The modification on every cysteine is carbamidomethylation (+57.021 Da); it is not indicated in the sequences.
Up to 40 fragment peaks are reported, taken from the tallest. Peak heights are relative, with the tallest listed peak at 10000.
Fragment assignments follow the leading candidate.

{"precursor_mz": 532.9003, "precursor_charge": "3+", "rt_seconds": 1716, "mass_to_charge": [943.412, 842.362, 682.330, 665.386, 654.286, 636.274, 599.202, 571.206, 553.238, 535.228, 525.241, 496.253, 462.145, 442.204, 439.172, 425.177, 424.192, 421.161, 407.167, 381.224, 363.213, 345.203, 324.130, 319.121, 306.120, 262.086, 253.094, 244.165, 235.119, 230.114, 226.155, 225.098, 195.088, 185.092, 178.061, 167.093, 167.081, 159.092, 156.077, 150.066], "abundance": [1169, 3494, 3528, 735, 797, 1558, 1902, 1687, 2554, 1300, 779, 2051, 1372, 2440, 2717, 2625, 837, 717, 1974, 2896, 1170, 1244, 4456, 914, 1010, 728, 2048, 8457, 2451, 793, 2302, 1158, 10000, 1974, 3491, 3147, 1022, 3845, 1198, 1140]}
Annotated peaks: {"y(2) +PK": 244.17, "y(3) +H": 381.22, "y(4) +D": 496.25, "y(5) +W": 682.33, "y(6) +C": 842.36, "y(7) +T": 943.41, "b(2) +GH": 195.09, "b(3) +E": 324.13, "b(4) +T": 425.18, "b(5) +Q": 553.24, "b(6) +T": 654.29, "y(2)-H2O": 226.16, "y(3)-H2O": 363.21, "b(3)-H2O": 306.12, "b(4)-H2O": 407.17, "b(5)-H2O": 535.23, "b(6)-H2O": 636.27, "a(2)": 167.09, "a(5)": 525.24, "int. DH-CO": 225.10, "int. TQ": 230.11, "int. HP": 235.12, "int. DH": 253.09, "int. TC": 262.09, "int. WDH": 439.17, "int. CWD": 462.15, "int. CWDH": 599.20, "imm W": 159.09}
Possible peptides:
- GHETQTTCWDHPK (0.99)
Modifications: only the fixed ones | Theoretical neutral mass: 1595.6787 Da | Error: +0.2 ppm | Explained intensity: 81% | Protein match: Dystrophin Dp71b (Dmd, A0A023ZT56) | Protein positions: 7-19 | Species: Mus musculus | Stretches of unproven order: G1-H2, P12-K13

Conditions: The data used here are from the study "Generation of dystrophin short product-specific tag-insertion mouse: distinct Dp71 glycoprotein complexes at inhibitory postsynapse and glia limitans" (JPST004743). Source species: Mus musculus. Proteolysis was carried out with trypsin. Mass spectrometer Q Exactive, fragmentation HCD.